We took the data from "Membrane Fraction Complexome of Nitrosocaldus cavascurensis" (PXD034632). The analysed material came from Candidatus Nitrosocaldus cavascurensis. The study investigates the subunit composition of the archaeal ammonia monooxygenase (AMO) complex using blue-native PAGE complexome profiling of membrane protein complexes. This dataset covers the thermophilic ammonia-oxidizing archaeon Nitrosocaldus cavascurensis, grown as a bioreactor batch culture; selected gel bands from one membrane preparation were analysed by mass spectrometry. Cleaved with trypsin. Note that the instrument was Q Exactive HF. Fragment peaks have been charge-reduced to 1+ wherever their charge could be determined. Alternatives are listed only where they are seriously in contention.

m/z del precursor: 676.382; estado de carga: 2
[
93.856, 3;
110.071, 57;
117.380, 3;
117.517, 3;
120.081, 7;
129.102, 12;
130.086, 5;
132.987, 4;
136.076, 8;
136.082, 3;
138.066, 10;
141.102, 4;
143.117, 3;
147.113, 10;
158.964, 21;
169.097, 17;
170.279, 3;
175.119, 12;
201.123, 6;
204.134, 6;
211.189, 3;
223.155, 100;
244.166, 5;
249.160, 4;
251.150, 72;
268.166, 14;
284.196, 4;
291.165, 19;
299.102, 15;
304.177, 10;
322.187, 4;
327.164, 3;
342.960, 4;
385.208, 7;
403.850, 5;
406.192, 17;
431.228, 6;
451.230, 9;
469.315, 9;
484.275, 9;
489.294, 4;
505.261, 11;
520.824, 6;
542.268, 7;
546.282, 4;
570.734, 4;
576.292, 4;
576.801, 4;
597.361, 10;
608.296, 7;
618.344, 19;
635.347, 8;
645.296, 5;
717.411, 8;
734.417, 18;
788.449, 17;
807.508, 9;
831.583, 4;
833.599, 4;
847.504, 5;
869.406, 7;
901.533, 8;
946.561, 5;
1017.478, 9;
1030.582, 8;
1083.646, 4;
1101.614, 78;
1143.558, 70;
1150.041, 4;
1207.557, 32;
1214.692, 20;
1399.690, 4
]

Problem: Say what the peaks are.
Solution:
imm H 110.071
y1-H2O 129.102
y1-NH3 130.086
y1 147.113
y2 204.134
a2 223.155
b2 251.150
internal LAV 284.196
y3 291.165
b3-H2O 304.177
b3 322.187
internal AELA 385.208
y4 406.192
b4 451.230
y5 505.261
y6 618.344
b6 635.347
y7 717.411
b7 734.417
y8 788.449
b8 847.504
y9 901.533
b9 946.561
y10 1030.582
y11 1101.614
y12 1214.692

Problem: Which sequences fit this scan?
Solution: HIAELAVLVDSGK
Posterior probability: 99%

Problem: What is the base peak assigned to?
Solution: Identity of m/z 223.155: a2 - the first 2 residues (HI), charge 1+, minus CO.

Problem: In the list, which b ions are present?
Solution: b2, b3, b4, b6, b7, b8 and b9.

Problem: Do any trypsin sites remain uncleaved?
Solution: None were missed.